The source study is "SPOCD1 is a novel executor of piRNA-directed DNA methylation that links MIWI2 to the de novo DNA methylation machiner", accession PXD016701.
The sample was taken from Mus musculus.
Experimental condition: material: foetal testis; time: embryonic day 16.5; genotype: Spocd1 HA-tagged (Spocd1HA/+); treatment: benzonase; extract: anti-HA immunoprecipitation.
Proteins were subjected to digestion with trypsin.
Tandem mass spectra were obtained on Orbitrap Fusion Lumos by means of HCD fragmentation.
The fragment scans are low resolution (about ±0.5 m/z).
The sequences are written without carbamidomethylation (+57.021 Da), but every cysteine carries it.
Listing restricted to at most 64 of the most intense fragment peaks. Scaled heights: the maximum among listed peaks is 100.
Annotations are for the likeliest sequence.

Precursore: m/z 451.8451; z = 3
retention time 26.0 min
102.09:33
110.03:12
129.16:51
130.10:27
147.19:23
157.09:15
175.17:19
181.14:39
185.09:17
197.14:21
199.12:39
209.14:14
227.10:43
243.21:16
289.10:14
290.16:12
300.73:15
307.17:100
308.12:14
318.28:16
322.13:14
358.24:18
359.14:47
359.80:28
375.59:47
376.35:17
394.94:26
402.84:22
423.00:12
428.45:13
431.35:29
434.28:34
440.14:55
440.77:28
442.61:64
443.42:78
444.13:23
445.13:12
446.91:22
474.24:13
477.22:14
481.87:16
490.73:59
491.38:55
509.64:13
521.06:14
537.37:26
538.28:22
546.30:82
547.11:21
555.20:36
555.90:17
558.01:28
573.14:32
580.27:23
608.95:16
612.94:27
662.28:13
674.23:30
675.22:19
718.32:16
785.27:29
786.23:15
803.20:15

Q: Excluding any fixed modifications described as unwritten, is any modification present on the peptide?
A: No, none.

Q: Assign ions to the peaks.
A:
102.09	a1
129.16	y1-18
147.19	y1
227.10	b2-18
289.10	y2-18
307.17	y2
318.28	y5(2+)
375.59	y6(2+)
440.14	y7(2+)
490.73	y8(2+)
555.20	y9(2+)
612.94	y10(2+)

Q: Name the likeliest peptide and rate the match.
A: EDETEDRGDCK
Posterior probability: 99%

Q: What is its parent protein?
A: TP53-binding protein 1 (Tp53bp1, P70399), residues 587 to 597 (other genes whose proteins hold it: 1).

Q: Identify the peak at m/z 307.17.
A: The ion observed at m/z 307.17 is y2. It represents the last 2 residues (CK), charge 1+.

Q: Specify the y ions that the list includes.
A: y1, y2, y5, y6, y7, y8, y9 and y10.

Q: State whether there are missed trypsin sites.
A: It contains 1, located after R7.